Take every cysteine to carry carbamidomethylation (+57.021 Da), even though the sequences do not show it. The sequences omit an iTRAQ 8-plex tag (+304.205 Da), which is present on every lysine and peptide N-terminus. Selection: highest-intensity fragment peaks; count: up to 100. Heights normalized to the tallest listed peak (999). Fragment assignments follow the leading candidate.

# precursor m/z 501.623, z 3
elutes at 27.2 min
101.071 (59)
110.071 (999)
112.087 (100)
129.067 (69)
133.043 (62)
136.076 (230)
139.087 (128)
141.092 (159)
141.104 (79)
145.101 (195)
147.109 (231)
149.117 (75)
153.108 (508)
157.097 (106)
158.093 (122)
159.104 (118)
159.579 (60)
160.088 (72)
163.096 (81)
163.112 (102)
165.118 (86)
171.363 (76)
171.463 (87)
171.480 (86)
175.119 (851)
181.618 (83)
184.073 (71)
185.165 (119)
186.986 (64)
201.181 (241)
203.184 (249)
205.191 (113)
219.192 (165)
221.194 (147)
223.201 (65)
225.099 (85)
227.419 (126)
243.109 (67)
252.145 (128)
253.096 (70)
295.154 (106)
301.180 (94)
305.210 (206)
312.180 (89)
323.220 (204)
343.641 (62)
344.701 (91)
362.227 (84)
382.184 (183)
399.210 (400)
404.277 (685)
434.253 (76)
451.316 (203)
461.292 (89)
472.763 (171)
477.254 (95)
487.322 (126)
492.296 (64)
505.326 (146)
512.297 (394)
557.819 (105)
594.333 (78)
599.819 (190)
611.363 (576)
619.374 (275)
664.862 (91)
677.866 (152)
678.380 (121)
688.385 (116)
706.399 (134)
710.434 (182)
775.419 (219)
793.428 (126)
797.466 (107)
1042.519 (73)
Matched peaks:
175.119	y1 +R
312.180	y2 +H
399.210	y3 +S
512.297	y4 +I
611.363	y5 +V
710.434	y6 +V
797.466	y7 +S
404.277	b1 +V
505.326	b2 +T
619.374	b3 +N
706.399	b4 +S
793.428	b5 +S
158.093	y1-NH3
295.154	y2-NH3
382.184	y3-NH3
594.333	y5-NH3
487.322	b2-H2O
688.385	b4-H2O
775.419	b5-H2O
225.099	int(SH)
110.071	immonium H
112.087	immonium R-NH3
305.210	intact tag
Proposed sequence: VTNSSVVISHR
Estimated confidence: 0.99
Competing matches: none
PTMs: only the fixed ones | Molecular formula: C57[13C]7H111N20[15N]O20 | Calculated monoisotopic mass: 1501.8519 Da | Cleavages seen: 10 of 10 | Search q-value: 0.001 | Precursor neutral mass: 1501.847 Da

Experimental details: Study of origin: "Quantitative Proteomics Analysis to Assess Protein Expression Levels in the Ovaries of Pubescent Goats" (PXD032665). Sample species: Capra hircus. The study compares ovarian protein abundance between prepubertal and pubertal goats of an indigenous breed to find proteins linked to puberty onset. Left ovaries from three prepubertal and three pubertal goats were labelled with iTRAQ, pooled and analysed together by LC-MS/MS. Sample details: strain: Anhui white goat; material: ovary; itraq mix: prepubertal and pubertal ovaries. Proteins were cut into peptides with trypsin. The measurements were made on Q Exactive HF.